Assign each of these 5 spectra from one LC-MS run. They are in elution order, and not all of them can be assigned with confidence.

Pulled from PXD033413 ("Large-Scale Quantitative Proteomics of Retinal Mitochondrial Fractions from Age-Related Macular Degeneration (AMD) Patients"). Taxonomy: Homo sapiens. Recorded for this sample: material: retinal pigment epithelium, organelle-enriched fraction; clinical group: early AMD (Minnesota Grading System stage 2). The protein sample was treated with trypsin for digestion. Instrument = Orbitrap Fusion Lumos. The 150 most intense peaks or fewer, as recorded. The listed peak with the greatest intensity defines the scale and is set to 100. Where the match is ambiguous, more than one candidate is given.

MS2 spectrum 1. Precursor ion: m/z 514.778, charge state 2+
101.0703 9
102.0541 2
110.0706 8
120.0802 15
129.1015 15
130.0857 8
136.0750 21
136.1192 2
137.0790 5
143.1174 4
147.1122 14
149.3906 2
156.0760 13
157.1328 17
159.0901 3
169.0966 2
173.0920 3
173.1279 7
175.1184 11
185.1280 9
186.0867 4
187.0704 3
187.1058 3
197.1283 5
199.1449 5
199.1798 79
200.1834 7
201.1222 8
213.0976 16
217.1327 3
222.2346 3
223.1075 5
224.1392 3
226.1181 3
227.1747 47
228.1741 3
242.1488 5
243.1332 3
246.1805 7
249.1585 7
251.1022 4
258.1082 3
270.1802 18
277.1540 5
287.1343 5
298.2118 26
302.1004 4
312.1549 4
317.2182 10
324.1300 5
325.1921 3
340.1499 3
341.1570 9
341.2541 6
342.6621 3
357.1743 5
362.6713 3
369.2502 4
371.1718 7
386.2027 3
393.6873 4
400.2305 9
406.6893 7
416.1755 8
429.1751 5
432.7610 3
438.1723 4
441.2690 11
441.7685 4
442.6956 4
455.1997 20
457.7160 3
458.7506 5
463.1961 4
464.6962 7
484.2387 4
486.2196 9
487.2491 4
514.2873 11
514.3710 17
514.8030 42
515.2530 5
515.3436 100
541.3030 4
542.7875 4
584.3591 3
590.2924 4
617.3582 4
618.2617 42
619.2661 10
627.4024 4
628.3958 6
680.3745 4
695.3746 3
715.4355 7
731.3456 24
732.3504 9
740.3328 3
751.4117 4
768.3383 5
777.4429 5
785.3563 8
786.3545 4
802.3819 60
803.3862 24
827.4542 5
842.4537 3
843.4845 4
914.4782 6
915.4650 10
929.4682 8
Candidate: LLALYNQGH
Conf.: 99%
Peaks accounted for:
- Imm-Q, 101.0703
- Imm-H, 110.0706
- Imm-Y, 136.0750
- Imm-Y isotope, 137.0790
- y1, 156.0760
- int(LA-CO), 157.1328
- int(LA), 185.1280
- int(QG), 186.0867
- a2, 199.1798
- a2 isotope, 200.1834
- y2, 213.0976
- b2, 227.1747
- int(LY-CO), 249.1585
- int(LY), 277.1540
- b3, 298.2118
- y3-NH3, 324.1300
- y3, 341.1570
- y4-NH3, 438.1723
- y4, 455.1997
- int(YNQG), 463.1961
- y5, 618.2617
- y5 isotope, 619.2661
- y6, 731.3456
- y6 isotope, 732.3504
- y7-NH3, 785.3563
- y7-NH3 isotope, 786.3545
- y7, 802.3819
- y7 isotope, 803.3862
- y8, 915.4650

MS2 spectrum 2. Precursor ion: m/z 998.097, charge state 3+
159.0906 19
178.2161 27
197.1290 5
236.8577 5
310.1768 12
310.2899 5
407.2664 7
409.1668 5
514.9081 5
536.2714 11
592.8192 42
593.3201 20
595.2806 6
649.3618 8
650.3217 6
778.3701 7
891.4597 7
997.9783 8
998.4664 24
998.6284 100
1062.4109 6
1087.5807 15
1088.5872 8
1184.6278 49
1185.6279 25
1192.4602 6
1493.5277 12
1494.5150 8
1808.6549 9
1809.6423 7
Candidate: KPEDW[Oxidation]DEEM[Oxidation]DGEWEPPVIQNPEYK
Conf.: 30%
Not ruled out: KP[Oxidation]EDWDEEM[Oxidation]DGEWEPPVIQNPEYK - 5%
The peaks do not settle the modification site.
Peaks accounted for under the best match:
- Imm-W, 159.0906
- int(PV), 197.1290
- y2, 310.1768
- int(PPVI), 407.2664
- y4, 536.2714
- y10++, 592.8192
- y10++ isotope, 593.3201
- y5, 650.3217
- y6, 778.3701
- y7, 891.4597
- y9, 1087.5807
- y9 isotope, 1088.5872
- y10, 1184.6278
- y10 isotope, 1185.6279
- b9, 1192.4602
- b12, 1493.5277
- b14, 1808.6549

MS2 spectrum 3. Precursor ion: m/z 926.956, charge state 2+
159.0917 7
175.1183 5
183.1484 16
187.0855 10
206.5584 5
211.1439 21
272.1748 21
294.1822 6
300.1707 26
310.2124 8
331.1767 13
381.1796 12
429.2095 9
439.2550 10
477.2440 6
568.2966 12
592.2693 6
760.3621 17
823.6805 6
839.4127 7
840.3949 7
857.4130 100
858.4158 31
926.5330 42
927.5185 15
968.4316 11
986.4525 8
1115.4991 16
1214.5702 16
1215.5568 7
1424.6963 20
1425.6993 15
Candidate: LWEPLVEEPPADQW[Oxidation]K
Conf.: 75%
Peaks accounted for:
- Imm-W, 159.0917
- int(PL-CO), 183.1484
- int(PL), 211.1439
- a2, 272.1748
- b2, 300.1707
- int(PLV), 310.2124
- y2-H2O, 331.1767
- b3, 429.2095
- int(EPLV), 439.2550
- y3, 477.2440
- int(PLVEE), 568.2966
- y4, 592.2693
- y6, 760.3621
- y7-H2O, 839.4127
- y7-NH3, 840.3949
- y7, 857.4130
- y7 isotope, 858.4158
- y8-H2O, 968.4316
- y8, 986.4525
- y9, 1115.4991
- y10, 1214.5702
- y12, 1424.6963
- y12 isotope, 1425.6993

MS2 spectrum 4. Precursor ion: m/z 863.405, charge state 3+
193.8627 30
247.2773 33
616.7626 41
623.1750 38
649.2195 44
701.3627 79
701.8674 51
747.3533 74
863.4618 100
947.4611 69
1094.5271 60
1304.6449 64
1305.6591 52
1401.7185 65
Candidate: EQKGQSM[Oxidation]FVENKAFSMDEPVAAK at M+1
Conf.: 55%
Peaks accounted for:
- b13++, 747.3533
- y9, 947.4611
- y10, 1094.5271

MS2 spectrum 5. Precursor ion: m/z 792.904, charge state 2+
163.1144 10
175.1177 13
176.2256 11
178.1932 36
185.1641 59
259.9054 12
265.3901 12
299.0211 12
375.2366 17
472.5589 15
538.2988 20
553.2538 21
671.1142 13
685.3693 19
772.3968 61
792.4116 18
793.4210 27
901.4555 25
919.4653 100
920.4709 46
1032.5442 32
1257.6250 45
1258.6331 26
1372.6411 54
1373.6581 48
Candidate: LVDQN[Ammonia-loss]IFSFYLSR
Conf.: 45%
Not ruled out: LVDQ[Ammonia-loss]NIFSFYLSR - 25%
The peaks do not settle the modification site.
Peaks accounted for under the best match:
- y1, 175.1177
- a2, 185.1641
- y3, 375.2366
- y4, 538.2988
- b5, 553.2538
- y5, 685.3693
- y6, 772.3968
- y7-H2O, 901.4555
- y7, 919.4653
- y7 isotope, 920.4709
- y8, 1032.5442
- y10, 1257.6250
- y10 isotope, 1258.6331
- y11, 1372.6411